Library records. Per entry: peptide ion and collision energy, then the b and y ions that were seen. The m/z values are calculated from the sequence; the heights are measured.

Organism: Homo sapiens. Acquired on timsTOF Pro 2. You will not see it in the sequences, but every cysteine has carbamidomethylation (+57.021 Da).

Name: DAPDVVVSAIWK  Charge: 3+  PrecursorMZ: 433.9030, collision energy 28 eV
604.345 | 100 y5
498.219 | 57 b5
333.192 | 52 y2
802.482 | 42 y7
517.313 | 35 y4
703.414 | 22 y6

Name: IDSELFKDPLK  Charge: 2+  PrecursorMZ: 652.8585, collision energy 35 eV
989.567 | 100 y8
600.372 | 97 y5
357.250 | 87 y3
316.150 | 82 b3
472.277 | 80 y4
1045.520 | 80 b9
705.345 | 70 b6
948.467 | 68 b8
1076.599 | 66 y9
1158.604 | 61 b10
747.440 | 57 y6
1191.626 | 51 y10
860.524 | 49 y7
558.277 | 45 b5
229.118 | 34 b2

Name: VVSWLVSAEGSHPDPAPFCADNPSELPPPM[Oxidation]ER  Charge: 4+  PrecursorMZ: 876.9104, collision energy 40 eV
371.681 | 100 y6++
645.302 | 77 y5
1217.560 | 73 b23++
742.355 | 65 y6
584.787 | 62 y10++
548.250 | 57 y4
472.255 | 51 b4
585.340 | 41 b5
699.322 | 41 y12++
732.859 | 40 b14++
855.439 | 39 y7
971.520 | 39 b9
1168.567 | 34 y10
1367.597 | 33 y25++
938.965 | 27 b18++
684.408 | 23 b6

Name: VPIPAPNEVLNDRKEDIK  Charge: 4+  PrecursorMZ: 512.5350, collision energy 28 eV
407.265 | 100 b4
679.867 | 90 y11++
509.270 | 78 y8++
615.346 | 73 y10++
689.398 | 66 b7
818.441 | 62 b8
260.197 | 62 y2
575.355 | 62 b6
478.302 | 55 b5
903.489 | 52 y7
565.812 | 47 y9++
736.889 | 45 y12++
869.460 | 44 y15++
1130.616 | 34 y9

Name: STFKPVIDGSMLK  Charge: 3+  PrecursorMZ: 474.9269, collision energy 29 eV
959.523 | 100 y9
480.265 | 82 y9++
544.313 | 72 y10++
660.372 | 62 b6
763.402 | 54 y7
561.303 | 51 b5
464.250 | 46 b4
650.318 | 46 y6
535.291 | 15 y5
862.470 | 12 y8

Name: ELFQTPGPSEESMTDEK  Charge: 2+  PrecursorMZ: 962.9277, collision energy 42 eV
619.309 | 100 b5
518.261 | 49 b4
390.202 | 40 b3
492.230 | 36 y4
243.134 | 32 b2
623.271 | 26 y5
1152.473 | 25 y10
1407.594 | 23 y13
276.155 | 21 y2
710.303 | 21 y6
968.388 | 21 y8
391.182 | 20 y3
1306.547 | 20 y12
773.383 | 19 b7
1209.494 | 18 y11
1055.420 | 9 y9
716.361 | 7 b6

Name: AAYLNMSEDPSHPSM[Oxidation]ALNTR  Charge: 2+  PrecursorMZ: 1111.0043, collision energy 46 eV
533.272 | 100 b5
664.312 | 81 b6
995.414 | 71 b9
751.344 | 47 b7
905.451 | 39 y8

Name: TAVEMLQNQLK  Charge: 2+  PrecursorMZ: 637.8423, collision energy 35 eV
630.357 | 100 y5
401.203 | 42 b4
874.482 | 41 y7
1003.524 | 40 y8
272.160 | 34 b3
502.298 | 29 y4
532.244 | 29 b5
743.441 | 16 y6
1102.593 | 8 y9
645.328 | 4 b6

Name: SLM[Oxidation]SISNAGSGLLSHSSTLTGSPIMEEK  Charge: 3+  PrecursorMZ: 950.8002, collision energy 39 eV
548.275 | 100 b5
802.385 | 89 y15++
435.191 | 83 b4
858.927 | 83 y16++
943.980 | 81 y18++
1152.063 | 73 y23++
635.307 | 71 b6
746.375 | 64 y6
348.159 | 60 b3
536.238 | 58 y4
930.462 | 56 b19++
1108.547 | 55 y22++
820.387 | 49 b8
991.477 | 49 y9
890.429 | 29 y8
1252.121 | 20 y25++

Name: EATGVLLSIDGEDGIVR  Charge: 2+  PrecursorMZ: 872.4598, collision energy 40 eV
860.411 | 100 y8
359.156 | 56 b4
458.225 | 51 b5
1173.611 | 50 y11
684.393 | 43 b7
571.309 | 40 b6
1056.557 | 39 b11
745.384 | 36 y7
1060.527 | 32 y10